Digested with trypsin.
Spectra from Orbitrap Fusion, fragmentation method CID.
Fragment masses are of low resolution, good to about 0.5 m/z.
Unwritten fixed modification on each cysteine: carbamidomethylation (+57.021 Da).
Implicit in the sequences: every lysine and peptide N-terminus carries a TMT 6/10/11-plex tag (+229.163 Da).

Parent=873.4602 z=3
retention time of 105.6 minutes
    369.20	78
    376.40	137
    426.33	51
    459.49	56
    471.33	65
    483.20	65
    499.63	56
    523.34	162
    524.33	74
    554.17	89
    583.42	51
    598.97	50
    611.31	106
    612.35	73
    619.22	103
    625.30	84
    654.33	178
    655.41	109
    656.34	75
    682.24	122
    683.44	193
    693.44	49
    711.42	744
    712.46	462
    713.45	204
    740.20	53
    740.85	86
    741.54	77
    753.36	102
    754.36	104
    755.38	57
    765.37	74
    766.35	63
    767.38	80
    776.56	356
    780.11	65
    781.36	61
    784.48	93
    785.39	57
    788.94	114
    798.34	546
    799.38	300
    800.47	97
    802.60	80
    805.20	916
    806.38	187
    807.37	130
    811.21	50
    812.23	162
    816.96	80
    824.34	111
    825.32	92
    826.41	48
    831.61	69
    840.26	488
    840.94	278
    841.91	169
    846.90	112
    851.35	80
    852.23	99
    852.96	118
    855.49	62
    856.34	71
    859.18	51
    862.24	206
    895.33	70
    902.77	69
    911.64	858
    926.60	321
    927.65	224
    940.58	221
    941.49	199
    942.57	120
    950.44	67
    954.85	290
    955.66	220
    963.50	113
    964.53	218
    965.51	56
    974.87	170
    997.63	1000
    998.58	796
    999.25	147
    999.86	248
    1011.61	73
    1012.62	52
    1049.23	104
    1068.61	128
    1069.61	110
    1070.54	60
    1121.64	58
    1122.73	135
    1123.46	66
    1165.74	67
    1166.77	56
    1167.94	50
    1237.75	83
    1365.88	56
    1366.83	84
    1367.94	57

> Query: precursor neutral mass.
Take the m/z, subtract 1.00728, multiply what remains by 3, and you get 2617.359 Da.

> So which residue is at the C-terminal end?
Lysine (K)

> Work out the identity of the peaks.
376.40 y1 +K
523.34 y2 +M(ox)
654.33 y3 +M
711.42 y4 +G
798.34 y5 +S
940.58 y7 +AA
1011.61 y8 +A
1068.61 y9 +G
598.97 y11++ +GA
846.90 y17++
471.33 b2 +QL
784.48 b5 +ALE
855.49 b6 +A
926.60 b7 +A
997.63 b8 +A
1165.74 b10 +PA
1365.88 b12 +AE
840.26 b17++
954.85 b20++ +AAS
693.44 y4-H2O
1121.64 y10-H2O
785.39 b5 13C
799.38 y5 13C
927.65 b7 13C
998.58 b8 13C
1012.62 y8 13C
1166.77 b10 13C

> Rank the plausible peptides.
{"QLALEAAAPAAEGGAGAAASGMM(ox)K": "95%", "QLALEAAAPAAEGGAGAAASGM(ox)MK": "5%"}

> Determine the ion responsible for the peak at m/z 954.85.
The signal at m/z 954.85 corresponds to b20++, namely the first 20 residues (QLALEAAAPAAEGGAGAAAS), charge 2+.

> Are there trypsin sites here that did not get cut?
Missed sites: 0.

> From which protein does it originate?
V-type proton ATPase subunit D 1 (PAPYR_7189, A0ABQ8UDL9), residues 211 to 234.

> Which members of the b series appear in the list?
b2, b5, b6, b7, b8, b10, b12, b17 and b20.